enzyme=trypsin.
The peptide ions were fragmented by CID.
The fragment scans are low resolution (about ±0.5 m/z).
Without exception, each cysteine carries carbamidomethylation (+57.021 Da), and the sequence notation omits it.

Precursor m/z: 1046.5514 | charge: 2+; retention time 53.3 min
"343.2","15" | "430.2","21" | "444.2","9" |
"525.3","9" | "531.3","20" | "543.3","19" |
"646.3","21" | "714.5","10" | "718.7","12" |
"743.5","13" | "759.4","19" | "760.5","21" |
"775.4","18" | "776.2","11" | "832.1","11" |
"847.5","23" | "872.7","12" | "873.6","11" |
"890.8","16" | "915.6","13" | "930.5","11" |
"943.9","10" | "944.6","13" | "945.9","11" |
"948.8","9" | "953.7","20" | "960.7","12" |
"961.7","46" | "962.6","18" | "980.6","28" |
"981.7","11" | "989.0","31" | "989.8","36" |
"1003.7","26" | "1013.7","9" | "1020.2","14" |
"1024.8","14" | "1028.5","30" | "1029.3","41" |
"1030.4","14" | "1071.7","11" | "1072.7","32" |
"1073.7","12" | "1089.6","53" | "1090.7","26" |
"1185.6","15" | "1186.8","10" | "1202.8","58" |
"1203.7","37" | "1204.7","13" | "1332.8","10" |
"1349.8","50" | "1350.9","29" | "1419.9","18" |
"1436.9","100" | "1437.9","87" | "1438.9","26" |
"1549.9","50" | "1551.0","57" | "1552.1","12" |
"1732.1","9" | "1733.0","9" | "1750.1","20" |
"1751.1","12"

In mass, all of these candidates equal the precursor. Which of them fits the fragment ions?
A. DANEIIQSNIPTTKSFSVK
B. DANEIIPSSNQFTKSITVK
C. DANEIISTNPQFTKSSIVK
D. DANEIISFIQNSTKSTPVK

Option D. Matched b and y ion counts: 9 for A, 11 for B, 11 for C and 23 for D.

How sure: confident
Labelled peaks: 343.2 -> y(3) | 430.2 -> b(4) | 444.2 -> y(4) | 525.3 -> b(5)-H2O | 531.3 -> y(5) | 543.3 -> b(5) | 743.5 -> b(7) | 760.5 -> y(7) | 832.1 -> y(15)^2 | 847.5 -> y(8) | 944.6 -> y(17)-H2O^2 or y(9)-NH3 | 953.7 -> y(17)^2 | 961.7 -> y(9) | 962.6 -> y(9)+i | 989.0 -> y(18)^2 | 1003.7 -> b(9) | 1072.7 -> y(10)-NH3 | 1073.7 -> y(10)-NH3+i | 1089.6 -> y(10) | 1090.7 -> y(10)+i | 1202.8 -> y(11) | 1203.7 -> y(11)+i | 1332.8 -> b(12) or y(12)-NH3 | 1349.8 -> y(12) | 1350.9 -> y(12)+i | 1436.9 -> y(13) | 1437.9 -> y(13)+i | 1549.9 -> y(14) | 1551.0 -> y(14)+i